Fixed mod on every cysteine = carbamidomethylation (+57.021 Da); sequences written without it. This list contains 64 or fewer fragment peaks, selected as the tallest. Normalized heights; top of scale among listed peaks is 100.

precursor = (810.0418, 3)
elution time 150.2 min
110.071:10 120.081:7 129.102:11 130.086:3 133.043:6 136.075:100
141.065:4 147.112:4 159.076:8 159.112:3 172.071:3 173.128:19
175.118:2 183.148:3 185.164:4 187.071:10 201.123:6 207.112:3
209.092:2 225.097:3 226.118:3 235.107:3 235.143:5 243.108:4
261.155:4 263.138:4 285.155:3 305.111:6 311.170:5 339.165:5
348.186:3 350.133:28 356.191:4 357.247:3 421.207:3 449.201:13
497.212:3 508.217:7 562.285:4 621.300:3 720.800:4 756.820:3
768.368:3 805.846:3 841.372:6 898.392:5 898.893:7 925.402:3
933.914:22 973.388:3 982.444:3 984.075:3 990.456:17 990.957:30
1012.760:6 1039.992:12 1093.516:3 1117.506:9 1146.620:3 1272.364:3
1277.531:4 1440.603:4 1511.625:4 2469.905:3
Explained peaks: 147.112 [y1 +K], 261.155 [y2 +N], 348.186 [y3 +S], 508.217 [y4 +C], 621.300 [y5 +I], 768.368 [y6 +F], 1117.506 [y9 +PDH], 1277.531 [y10 +C], 1440.603 [y11 +Y], 720.800 [y11²⁺], 1511.625 [y12 +A], 841.372 [y14²⁺ +GL], 898.392 [y15²⁺ +N], 933.914 [y16²⁺ +A], 990.456 [y17²⁺ +L], 1039.992 [y18²⁺ +V], 187.071 [b2 +DA], 350.133 [b3 +Y], 449.201 [b4 +V], 562.285 [b5 +L], 129.102 [y1-H2O], 130.086 [y1-NH3], 925.402 [y16-NH3²⁺], 159.076 [a2], 421.207 [a4], 172.071 [int. NG], 207.112 [int. AY-CO], 235.107 [int. AY], 235.143 [int. YV-CO], 243.108 [int. ANG], 263.138 [int. YV], 285.155 [int. NGL], 356.191 [int. LANG], 497.212 [int. PDHF], 110.071 [Imm-H], 120.081 [Imm-F], 133.043 [Imm-C(cam)], 136.075 [Imm-Y], 898.893 [y15²⁺ isotope], 990.957 [y17²⁺ isotope]
What it could be:
  DAYVLANGLAYCPDHFICSNK	0.99
Chemical formula: C107H158N28O33S2 | Share of listed intensity explained: 79% | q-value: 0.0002 | Species: Brugia malayi | Order not shown by the fragments: D1-A2, G8-L9, P13-H15

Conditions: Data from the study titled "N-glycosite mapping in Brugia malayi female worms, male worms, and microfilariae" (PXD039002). The specimen is from Brugia malayi. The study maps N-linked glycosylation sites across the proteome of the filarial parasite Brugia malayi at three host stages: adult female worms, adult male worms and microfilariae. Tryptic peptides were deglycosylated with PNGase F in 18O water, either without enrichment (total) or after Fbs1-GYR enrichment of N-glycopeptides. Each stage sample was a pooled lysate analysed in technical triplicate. Sample details: material: whole worms; time: adult male; treatment: PNGase F deglycosylation in 18O water; extract: total tryptic peptides (no enrichment). Proteins were proteolysed with trypsin. Acquired on Q Exactive.